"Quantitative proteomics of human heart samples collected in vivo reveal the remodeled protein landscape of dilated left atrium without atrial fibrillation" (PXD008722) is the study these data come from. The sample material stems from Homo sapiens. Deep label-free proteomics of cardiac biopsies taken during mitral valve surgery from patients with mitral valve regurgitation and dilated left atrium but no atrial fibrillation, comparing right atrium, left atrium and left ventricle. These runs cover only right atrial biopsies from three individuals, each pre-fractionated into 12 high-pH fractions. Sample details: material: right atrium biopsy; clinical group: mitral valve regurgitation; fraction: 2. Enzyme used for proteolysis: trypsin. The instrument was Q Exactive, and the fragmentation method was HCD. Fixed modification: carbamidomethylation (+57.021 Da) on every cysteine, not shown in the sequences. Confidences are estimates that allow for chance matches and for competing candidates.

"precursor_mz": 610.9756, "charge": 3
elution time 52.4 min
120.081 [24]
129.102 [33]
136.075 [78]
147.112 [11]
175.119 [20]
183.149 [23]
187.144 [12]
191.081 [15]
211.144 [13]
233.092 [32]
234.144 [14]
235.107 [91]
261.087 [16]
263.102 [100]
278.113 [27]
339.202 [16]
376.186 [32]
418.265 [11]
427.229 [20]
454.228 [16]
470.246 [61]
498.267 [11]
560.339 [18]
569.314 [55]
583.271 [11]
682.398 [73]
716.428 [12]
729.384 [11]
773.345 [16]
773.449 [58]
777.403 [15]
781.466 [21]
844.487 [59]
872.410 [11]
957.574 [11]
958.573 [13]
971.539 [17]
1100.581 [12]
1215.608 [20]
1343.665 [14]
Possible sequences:
1. YNPLQDEW(+3.99)VLVSAHR (high)
Mods: oxidation to kynurenine on W8
Formula: C82H123N23O25
Theoretical neutral mass: 1829.9060 Da
Error: -0.6 ppm
Matched intensity: 43%
Taxon: Homo sapiens
Fragment assignments:
ion	m/z
y1	175.119
y4	470.246
y5	569.314
y6	682.398
y7	781.466
y8	971.539
y9	1100.581
y10	1215.608
y11	1343.665
y13^2	777.403
b2	278.113
b2-NH3	261.087
int PLQ	339.202
int PLQD	454.228
int PLQDE	583.271
int PLQDEW(+3.99)	773.345
imm(Y)	136.075